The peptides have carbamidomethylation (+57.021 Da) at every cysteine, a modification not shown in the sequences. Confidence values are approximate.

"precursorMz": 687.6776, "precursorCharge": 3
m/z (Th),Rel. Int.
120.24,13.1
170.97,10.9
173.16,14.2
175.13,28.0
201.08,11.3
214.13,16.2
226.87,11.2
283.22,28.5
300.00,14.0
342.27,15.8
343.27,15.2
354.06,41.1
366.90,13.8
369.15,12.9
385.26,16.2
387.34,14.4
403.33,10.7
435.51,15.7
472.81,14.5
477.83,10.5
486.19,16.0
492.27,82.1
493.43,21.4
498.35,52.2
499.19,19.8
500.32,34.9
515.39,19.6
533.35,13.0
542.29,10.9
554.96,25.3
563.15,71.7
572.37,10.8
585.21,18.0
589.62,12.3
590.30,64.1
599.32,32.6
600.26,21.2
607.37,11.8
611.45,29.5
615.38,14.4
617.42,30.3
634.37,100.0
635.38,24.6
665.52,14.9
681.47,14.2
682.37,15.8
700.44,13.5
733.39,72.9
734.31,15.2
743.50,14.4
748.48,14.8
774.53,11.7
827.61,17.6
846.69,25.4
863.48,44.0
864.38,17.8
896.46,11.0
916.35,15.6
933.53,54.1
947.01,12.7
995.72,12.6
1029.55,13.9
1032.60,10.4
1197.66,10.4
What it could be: {"SDPEASLTDLVSLVAAGMER": "99%"}
Mods: none | Elemental formula: C86H145N23O33S | Precursor error: +0.7 ppm | Intensity explained: 43% | Order taken from the database: S1-A5, S6-L7, T8-D9, S12-L13, G17-E19
Peaks accounted for: 634.37 y6; 492.27 y4; 733.39 y7; 563.15 y5; 933.53 y9; 500.32 b5; 599.32 b12-H2O 2+; 175.13 y1; 635.38 y6 isotope; 493.43 y4 isotope; 515.39 b10 2+; 682.37 b7-H2O; 916.35 b9; 734.31 y7 isotope; 681.47 y13 2+; 1029.55 b10; 700.44 b7; 1032.60 y10

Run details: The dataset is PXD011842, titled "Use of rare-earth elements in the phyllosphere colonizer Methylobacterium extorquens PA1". Sample origin: Methylorubrum extorquens PA1. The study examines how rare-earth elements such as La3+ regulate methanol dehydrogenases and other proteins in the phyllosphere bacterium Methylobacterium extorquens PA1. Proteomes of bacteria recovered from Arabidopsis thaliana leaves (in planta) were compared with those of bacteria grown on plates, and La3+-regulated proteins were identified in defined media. The enzyme used for digestion was trypsin. Instrument: Orbitrap Fusion, HCD. The fragment scans are low resolution (about ±0.5 m/z).